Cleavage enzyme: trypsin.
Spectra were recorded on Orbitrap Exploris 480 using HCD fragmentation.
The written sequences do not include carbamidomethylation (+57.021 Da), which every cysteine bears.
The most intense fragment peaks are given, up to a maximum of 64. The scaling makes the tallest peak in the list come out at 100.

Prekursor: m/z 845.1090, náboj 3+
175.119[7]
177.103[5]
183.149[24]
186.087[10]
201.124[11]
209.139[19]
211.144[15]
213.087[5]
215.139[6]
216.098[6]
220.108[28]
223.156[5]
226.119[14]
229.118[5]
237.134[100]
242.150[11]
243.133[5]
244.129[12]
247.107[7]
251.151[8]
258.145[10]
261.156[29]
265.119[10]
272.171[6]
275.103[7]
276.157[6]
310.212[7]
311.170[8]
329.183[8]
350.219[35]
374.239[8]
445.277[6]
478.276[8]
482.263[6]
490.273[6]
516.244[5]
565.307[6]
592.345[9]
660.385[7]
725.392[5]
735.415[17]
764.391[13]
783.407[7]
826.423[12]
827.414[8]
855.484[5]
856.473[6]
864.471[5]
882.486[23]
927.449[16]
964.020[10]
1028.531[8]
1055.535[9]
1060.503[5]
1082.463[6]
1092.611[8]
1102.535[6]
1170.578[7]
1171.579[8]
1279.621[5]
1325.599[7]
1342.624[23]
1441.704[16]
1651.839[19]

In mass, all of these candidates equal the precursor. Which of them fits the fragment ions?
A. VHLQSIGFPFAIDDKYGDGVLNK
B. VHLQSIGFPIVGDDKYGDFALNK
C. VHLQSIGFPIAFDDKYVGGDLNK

B, namely VHLQSIGFPIVGDDKYGDFALNK. How many b and y ions match? 12 for A, 21 for B and 14 for C.

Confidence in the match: 99%
Annotation: b2 = 237.134; b3 = 350.219; y2 = 261.156; int. PI-CO = 183.149; y12 = 1342.624; b8 = 882.486; y15 = 1651.839; a2 = 209.139; b7 = 735.415; y8 = 927.449; y13 = 1441.704; int. PI = 211.144; y7 = 764.391; y15 2+ = 826.423; y2-NH3 = 244.129; int. SI = 201.124; int. LQ = 242.150; int. SIG = 258.145; y5 = 592.345; y9 = 1055.535; y10 M+1 = 1171.579; int. LQS = 329.183; b4 = 478.276; y19 2+ = 1028.531; int. HL = 251.151; b10 = 1092.611; y3 = 374.239; int. LQS-H2O = 311.170; y10 = 1170.578; int. PIV = 310.212; b6-H2O = 660.385; y12-NH3 = 1325.599; b9 2+ = 490.273; int. PIVGD = 482.263; y4 = 445.277; int. QS = 216.098; b5 = 565.307; b8-H2O = 864.471; int. HL-CO = 223.156